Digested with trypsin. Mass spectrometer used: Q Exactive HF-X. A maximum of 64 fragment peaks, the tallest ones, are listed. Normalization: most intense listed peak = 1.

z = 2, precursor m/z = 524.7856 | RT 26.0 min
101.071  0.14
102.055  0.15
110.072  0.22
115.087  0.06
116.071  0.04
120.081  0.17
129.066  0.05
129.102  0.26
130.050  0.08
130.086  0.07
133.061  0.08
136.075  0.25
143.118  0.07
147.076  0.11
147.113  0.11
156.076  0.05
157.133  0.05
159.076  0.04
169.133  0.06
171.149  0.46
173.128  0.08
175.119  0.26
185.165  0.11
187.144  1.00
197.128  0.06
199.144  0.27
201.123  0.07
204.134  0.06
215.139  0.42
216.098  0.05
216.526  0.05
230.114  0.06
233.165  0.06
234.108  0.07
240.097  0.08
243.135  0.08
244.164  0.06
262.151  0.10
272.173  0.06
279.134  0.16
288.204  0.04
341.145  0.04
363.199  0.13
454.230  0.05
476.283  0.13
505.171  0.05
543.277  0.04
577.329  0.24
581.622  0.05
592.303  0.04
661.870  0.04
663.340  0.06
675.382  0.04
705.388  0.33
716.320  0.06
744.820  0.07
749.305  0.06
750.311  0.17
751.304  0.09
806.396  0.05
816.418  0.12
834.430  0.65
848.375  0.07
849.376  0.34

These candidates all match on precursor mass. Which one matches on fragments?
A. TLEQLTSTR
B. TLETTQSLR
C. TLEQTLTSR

C, sequence TLEQTLTSR.

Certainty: very strong, 99%
Peak assignments:
* 101.071 = imm(Q)
* 102.055 = imm(E)
* 175.119 = y1
* 187.144 = a2
* 197.128 = b2-H2O
* 215.139 = b2
* 230.114 = internal QT
* 243.135 = internal LE
* 262.151 = y2
* 363.199 = y3
* 454.230 = b4-H2O
* 476.283 = y4
* 577.329 = y5
* 705.388 = y6
* 816.418 = y7-H2O
* 834.430 = y7